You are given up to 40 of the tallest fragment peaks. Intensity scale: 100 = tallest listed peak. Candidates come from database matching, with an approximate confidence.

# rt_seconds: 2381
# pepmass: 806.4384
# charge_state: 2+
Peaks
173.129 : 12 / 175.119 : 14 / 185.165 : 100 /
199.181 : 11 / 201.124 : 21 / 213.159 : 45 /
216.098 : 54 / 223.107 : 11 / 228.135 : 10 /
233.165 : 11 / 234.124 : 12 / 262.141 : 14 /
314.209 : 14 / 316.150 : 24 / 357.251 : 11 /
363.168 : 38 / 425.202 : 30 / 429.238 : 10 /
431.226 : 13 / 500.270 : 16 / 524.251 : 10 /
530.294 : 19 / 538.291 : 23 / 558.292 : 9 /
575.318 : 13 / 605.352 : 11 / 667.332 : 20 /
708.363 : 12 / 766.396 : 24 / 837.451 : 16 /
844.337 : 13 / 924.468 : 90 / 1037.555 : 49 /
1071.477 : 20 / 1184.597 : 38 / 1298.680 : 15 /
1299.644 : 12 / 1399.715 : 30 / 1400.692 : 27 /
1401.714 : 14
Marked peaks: int(VT-CO) at 173.129, a2 at 185.165, int(VT) at 201.124, b2 at 213.159, int(TN) at 216.098, y2 at 262.141, b3 at 314.209, int(TNF) at 363.168, y3 at 425.202, y4 at 538.291, b5-NH3 at 558.292, b5 at 575.318, y5 at 667.332, y6 at 766.396, y7 at 837.451, y8 at 924.468, y9 at 1037.555, y10 at 1184.597, y11 at 1298.680, y12 at 1399.715
Top candidate: LVTNFISAVELYDK (firm, 99%)
Mods: none; Monoisotopic mass: 1610.8556 Da; Mass error: +4.1 ppm; Explained intensity: 70%; Backbone bonds with an ion: 11 of 13; Residues whose order the peaks leave open: L1-V2, D13-K14

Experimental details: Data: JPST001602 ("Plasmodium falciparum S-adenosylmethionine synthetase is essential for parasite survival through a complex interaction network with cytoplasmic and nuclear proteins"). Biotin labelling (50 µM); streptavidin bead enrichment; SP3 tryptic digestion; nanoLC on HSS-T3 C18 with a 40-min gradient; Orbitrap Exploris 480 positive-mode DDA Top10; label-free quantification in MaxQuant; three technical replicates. Cleaved with trypsin. Fragmentation by HCD.